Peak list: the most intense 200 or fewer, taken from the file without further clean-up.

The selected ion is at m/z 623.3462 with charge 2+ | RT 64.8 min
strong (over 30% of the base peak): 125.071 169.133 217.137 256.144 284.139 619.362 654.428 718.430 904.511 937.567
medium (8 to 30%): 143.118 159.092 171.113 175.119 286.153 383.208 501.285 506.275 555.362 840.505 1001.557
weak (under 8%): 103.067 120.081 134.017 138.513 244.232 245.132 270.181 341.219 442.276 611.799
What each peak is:
175.119 → y1
506.275 → y4
619.362 → y5
718.430 → y6
904.511 → y7
1001.557 → y8
501.285 → y8++
245.132 → b2
442.276 → y4-CH4SO
555.362 → y5-CH4SO
654.428 → y6-CH4SO
840.505 → y7-CH4SO
937.567 → y8-CH4SO
217.137 → a2
383.208 → internal-PWV
159.092 → W immonium
Peptide: LMPWVLAM(+15.99)IR
Conf.: high, 99%
Formula: C58H96N14O12S2 | Calculated monoisotopic mass: 1244.6774 Da | Matched intensity: 63% | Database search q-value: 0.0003 | Neutral mass: 1244.678 Da

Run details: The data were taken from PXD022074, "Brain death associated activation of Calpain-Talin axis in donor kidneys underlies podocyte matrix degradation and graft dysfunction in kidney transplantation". Species sampled: Homo sapiens. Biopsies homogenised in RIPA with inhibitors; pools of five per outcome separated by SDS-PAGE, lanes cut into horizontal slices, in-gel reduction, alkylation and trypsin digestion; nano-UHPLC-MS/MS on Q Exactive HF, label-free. Sample details: run type: fraction series; material: kidney cortex biopsy, pooled; fraction: gel slice 19. Digestion was done with trypsin. Instrument of acquisition: Q Exactive HF.